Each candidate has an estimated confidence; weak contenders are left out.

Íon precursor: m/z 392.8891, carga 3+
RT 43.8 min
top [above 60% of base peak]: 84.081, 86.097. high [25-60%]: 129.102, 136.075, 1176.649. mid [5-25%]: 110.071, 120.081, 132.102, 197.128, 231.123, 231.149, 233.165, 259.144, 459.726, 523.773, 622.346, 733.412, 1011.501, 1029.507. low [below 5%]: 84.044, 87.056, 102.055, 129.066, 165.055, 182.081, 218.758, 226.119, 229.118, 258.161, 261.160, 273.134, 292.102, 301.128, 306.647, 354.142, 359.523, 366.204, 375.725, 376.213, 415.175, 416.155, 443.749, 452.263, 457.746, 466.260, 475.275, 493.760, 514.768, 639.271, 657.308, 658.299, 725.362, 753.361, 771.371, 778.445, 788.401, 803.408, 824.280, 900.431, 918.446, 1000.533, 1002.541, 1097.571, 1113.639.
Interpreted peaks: immonium K-NH3 = 84.081 | immonium L/I = 86.097 | immonium N = 87.056 | immonium H = 110.071 | immonium F = 120.081 | y1+ = 132.102 | immonium Y = 136.075 | y2-NH3+ = 229.118 | b2-H2O+ = 258.161 | b2-NH3+ = 259.144 | b6-H2O++ = 375.725 | b6-NH3++ = 376.213 | HYN internal = 415.175 | b7-NH3++ = 457.746 | b7++ = 466.260 | b8-NH3++ = 514.768 | y6-NH3+ = 771.371 | y6+ = 788.401 | p+ = 1176.649
Proposed sequence: KFLNKHYNL
P(correct): 90%
Monoisotopic mass: 1175.6451 Da; Bonds covered: 3 of 8; Source protein: Alpha-tubulin N-acetyltransferase 1 (ATAT1, Q5SQI0); Residues: 165-173; Taxon: Homo sapiens; Order not shown by the fragments: K1-L3, N4-Y7

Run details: The analysed material came from Homo sapiens. Conditions of this sample: extract: MHC class I immunoprecipitated peptides. No protease was used to prepare these peptides. Recorded on orbitrap.